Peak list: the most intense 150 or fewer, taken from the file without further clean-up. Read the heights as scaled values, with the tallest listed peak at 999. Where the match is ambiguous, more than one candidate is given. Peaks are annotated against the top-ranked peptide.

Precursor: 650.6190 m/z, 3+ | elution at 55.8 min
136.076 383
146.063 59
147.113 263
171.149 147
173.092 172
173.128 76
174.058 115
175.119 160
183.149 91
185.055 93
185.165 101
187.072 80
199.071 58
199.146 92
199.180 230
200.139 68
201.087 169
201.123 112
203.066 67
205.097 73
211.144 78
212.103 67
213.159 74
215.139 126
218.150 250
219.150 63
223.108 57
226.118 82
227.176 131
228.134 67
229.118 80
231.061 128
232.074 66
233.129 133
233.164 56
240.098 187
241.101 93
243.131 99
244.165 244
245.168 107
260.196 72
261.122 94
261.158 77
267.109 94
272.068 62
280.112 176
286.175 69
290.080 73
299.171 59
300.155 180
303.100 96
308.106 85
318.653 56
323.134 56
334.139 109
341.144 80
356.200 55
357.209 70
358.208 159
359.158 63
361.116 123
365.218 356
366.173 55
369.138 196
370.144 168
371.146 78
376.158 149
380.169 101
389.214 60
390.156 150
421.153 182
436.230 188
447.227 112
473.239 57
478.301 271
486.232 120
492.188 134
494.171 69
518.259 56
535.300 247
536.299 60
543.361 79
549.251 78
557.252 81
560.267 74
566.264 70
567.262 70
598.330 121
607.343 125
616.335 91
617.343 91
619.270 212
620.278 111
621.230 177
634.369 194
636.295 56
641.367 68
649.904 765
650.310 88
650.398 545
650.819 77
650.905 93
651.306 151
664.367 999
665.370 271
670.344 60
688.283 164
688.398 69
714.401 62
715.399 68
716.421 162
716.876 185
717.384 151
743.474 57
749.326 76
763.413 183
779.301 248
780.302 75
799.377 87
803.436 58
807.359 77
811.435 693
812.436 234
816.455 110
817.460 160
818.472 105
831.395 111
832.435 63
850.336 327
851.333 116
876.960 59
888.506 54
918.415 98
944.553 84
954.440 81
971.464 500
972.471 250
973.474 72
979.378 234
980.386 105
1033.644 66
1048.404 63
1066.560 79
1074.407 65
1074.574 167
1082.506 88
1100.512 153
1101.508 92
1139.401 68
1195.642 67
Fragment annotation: 147.113: y1 | 218.150: y2 | 365.218: y3 | 478.301: y4 | 607.343: y5 | 664.367: y6 | 811.435: y7 | 971.464: y8 | 486.232: y8++ | 1100.512: y9 | 231.061: b2 | 359.158: b3 | 619.270: b5 | 779.301: b6 | 390.156: b6++ | 850.336: b7 | 979.378: b8 | 1139.401: b9 | 200.139: y2-H2O | 201.123: y2-NH3 | 954.440: y8-NH3 | 1082.506: y9-H2O | 341.144: b3-H2O | 203.066: a2 | 300.155: int. GEL | 334.139: int. FGE | 361.116: int. C(cam)AE | 421.153: int. PYC(cam) | 492.188: int. PYC(cam)A | 494.171: int. EC(cam)FG | 549.251: int. KPYC(cam) | 621.230: int. PYC(cam)AE | 136.076: imm Y | 620.278: b5 M+1 | 665.370: y6 M+1 | 780.302: b6 M+1 | 812.436: y7 M+1 | 851.333: b7 M+1 | 972.471: y8 M+1 | 973.474: y8 M+2 | 980.386: b8 M+1 | 1101.508: y9 M+1
Best match: DDKPYC(cam)AEC(cam)FGELFAK (almost certain, 99%)
Monoisotopic mass: 1948.8335 Da | Mass error: +0.8 ppm | Share of listed intensity explained: 41% | Backbone bonds with an ion: 13 of 15 | Protein: Four and a half LIM domains protein 2 (PSYICH_LOCUS9701, A0A9P0GF47) | Protein positions: 346-361 | Protein's organism: Psylliodes chrysocephalus | Observed mass: 1948.835 Da | Order not shown by the fragments: P4-Y5

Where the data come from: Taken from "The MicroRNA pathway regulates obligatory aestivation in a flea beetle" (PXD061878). The sample was obtained from Psylliodes chrysocephalus. The sample: material: whole body, adult females (pool of 4). The digestion used trypsin. Setup: Q Exactive, HCD.